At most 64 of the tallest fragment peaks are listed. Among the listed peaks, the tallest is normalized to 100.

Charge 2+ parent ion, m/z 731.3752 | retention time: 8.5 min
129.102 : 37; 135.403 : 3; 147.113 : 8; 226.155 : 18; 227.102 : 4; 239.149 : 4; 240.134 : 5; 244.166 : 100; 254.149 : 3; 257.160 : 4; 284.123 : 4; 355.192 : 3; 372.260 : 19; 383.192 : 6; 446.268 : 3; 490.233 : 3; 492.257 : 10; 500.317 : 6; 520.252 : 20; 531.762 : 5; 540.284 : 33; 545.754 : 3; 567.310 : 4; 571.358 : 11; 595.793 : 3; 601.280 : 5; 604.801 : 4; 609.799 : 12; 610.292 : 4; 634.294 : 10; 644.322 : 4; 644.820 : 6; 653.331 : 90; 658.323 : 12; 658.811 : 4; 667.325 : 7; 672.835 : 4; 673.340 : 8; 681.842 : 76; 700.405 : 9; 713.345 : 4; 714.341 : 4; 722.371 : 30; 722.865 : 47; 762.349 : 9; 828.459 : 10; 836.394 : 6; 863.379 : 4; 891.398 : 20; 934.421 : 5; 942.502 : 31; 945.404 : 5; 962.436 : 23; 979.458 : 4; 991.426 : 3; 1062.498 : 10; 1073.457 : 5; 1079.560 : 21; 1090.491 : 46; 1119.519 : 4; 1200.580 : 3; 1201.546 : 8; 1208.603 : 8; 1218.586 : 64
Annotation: {"y2": 244.17, "y11++": 653.33, "y12++": 681.84, "b11": 1218.59, "prec-NH3++": 722.87, "b10": 1090.49, "a2": 129.10, "y9++": 540.28, "y8": 942.50, "prec-H2O++": 722.37, "b9": 962.44, "y9": 1079.56, "b5": 520.25, "b8": 891.40, "y3": 372.26, "a3": 226.16, "b11++": 609.80, "b12++": 658.32, "y5": 571.36, "a10": 1062.50, "y7": 828.46, "b6": 634.29, "a5": 492.26, "y6": 700.41, "b7": 762.35, "y1": 147.11, "y10": 1208.60, "y11-NH3++": 644.82, "b4": 383.19, "y4": 500.32, "b10-NH3": 1073.46, "b9-NH3": 945.40, "b11-NH3++": 601.28, "int(GPE)": 284.12, "y10++": 604.80, "y12-H2O++": 672.84, "int(PE)": 227.10, "int(QK)": 257.16, "y11-H2O++": 644.32, "y10-H2O++": 595.79, "b3": 254.15, "b11-H2O": 1200.58, "b10++": 545.75}
Likeliest peptide: VGPEHNQEAQKPK - 99%
Mass error: -0.9 ppm | Matched intensity: 90% | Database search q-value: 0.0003 | Source protein: Large ribosomal subunit protein uL13 (rplM, F0RC30) | Residues: 131-143 | Precursor neutral mass: 1460.736 Da

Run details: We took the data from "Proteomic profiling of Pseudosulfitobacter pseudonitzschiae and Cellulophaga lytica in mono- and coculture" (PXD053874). Organisms in this study: Cellulophaga lytica and Pseudosulfitobacter pseudonitzschiae. Sample details: material: cells from agar colonies; medium: RMAR agar (1.2% agar). The sample was digested using trypsin. MS instrument: Orbitrap Exploris 480 | fragmentation: HCD.